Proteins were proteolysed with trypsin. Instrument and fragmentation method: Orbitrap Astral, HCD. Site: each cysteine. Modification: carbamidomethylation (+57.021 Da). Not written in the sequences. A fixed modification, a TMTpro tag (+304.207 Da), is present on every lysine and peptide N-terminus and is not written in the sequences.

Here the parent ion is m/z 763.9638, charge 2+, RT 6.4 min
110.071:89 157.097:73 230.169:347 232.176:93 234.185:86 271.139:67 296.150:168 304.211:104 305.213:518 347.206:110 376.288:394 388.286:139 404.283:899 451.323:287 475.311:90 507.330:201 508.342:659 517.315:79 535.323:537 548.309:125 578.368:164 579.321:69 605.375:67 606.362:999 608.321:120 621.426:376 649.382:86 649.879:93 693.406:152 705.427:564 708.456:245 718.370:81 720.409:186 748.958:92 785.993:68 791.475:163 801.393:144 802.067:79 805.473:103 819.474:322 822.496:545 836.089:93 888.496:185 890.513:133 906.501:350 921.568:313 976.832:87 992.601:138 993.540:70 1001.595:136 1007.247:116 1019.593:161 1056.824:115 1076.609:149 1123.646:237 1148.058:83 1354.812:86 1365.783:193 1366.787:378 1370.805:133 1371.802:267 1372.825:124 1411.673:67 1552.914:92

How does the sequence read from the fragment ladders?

The precursor sits at m/z 763.9638 with charge 2+, so the neutral mass is 1525.913 Da.

y-ion ladder, read starting at the C-terminus, from H2O plus a proton (19.018):
y1 451.323: +432.305 = K(+304.21)
y2 508.342: +57.019 = G
y3 621.426: +113.084 = L/I
y4 708.456: +87.030 = S
y5 822.496: +114.040 = N
y6 921.568: +99.072 = V
y7 992.601: +71.033 = A
y8 1123.646: +131.045 = M
Last y ion to whole peptide (MH+): 403.27 = V with the terminal +304.21

b ladder as read from the N-terminus, with a proton (1.007) as the base:
b1 404.283: +403.276 = V with the terminal +304.21
b2 535.323: +131.040 = M
b3 606.362: +71.039 = A
b4 705.427: +99.065 = V
b5 819.474: +114.047 = N
b6 906.501: +87.027 = S
b7 1019.593: +113.092 = L/I
b8 1076.609: +57.016 = G
Subtracting water and the last b ion from MH+: 432.30 = K(+304.21)

The peptide that matches is VMAVNSIGK, with a calculated mass of 1525.915 Da. The ladders do not distinguish L from I.

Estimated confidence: firm
Ion assignments:
606.362,b(3)+
404.283,b(1)+
508.342,y(2)+
705.427,b(4)+
822.496,y(5)+
535.323,b(2)+
305.213,cleaved tag
376.288,a(1)+
621.426,y(3)+
906.501,b(6)+
819.474,b(5)+
921.568,y(6)+
451.323,y(1)+
708.456,y(4)+
1123.646,y(8)+
507.330,a(2)+
888.496,b(6)-H2O+
578.368,a(3)+
791.475,a(5)+
1019.593,b(7)+
1076.609,b(8)+
992.601,y(7)+
805.473,y(5)-NH3+
517.315,b(2)-H2O+